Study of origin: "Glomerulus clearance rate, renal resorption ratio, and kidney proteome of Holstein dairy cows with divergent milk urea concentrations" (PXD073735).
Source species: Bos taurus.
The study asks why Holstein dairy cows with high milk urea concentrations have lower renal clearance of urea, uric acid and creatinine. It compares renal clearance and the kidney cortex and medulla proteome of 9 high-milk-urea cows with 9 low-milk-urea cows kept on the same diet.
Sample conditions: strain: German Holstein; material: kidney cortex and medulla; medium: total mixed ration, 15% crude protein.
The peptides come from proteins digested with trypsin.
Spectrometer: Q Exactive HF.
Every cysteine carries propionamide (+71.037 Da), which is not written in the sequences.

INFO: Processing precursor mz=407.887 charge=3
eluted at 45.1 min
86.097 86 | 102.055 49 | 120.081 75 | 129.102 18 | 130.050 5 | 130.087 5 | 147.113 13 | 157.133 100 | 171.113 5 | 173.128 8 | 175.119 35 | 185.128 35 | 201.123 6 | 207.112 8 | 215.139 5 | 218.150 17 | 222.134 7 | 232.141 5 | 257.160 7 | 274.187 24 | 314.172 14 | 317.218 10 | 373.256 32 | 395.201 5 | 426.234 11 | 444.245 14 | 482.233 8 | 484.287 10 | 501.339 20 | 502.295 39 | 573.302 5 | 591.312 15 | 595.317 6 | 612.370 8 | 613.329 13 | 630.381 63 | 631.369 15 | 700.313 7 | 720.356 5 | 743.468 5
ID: KVESFEEVVR, high
Calculated monoisotopic mass: 1220.6401 Da
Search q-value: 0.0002
Source protein: D-amino acid oxidase (DAO, A0AAA9TVT1)
Position in protein: 178-187
Protein's organism: Bos taurus
Neutral mass: 1220.639 Da
Order not fixed by the main ion series: K1-S4
Fragment annotation:
- 120.081: immonium F
- 102.055: immonium E
- 502.295: y4
- 175.119: y1
- 373.256: y3
- 274.187: y2
- 591.312: b5
- 444.245: b4
- 613.329: y5-H2O
- 426.234: b4-H2O
- 484.287: y4-H2O
- 257.160: y2-NH3
- 720.356: b6
- 573.302: b5-H2O